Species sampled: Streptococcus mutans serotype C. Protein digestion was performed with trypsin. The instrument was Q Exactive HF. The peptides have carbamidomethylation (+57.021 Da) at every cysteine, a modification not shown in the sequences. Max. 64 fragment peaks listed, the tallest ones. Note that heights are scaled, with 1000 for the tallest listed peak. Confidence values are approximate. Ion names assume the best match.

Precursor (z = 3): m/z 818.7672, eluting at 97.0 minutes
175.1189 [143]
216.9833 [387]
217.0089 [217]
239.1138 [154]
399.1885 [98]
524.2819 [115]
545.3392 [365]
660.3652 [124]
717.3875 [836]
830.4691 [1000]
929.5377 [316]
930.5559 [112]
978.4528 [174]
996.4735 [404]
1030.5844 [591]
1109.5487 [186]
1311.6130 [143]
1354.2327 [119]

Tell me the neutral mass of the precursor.
2453.280 Da, obtained as 3 × (m/z − 1.00728).

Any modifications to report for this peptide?
No reportable modification.

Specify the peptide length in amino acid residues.
Number of residues: 25.

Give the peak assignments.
{"175.1189": "y1+", "545.3392": "y5+", "660.3652": "y6+", "717.3875": "y7+", "830.4691": "y8+", "929.5377": "y9+", "1030.5844": "y10+", "239.1138": "b2+", "524.2819": "b5+", "996.4735": "b11+", "1109.5487": "b12+", "1311.6130": "b14+", "978.4528": "b11-H2O+"}

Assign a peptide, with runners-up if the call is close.
1. THTLAAGDASAISDITVIGDSVALR, 99%

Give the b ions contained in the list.
b2, b5, b11, b12 and b14.

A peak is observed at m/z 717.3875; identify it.
The ion at m/z 717.3875 is y7+, corresponding to the last 7 residues (GDSVALR), charge 1+.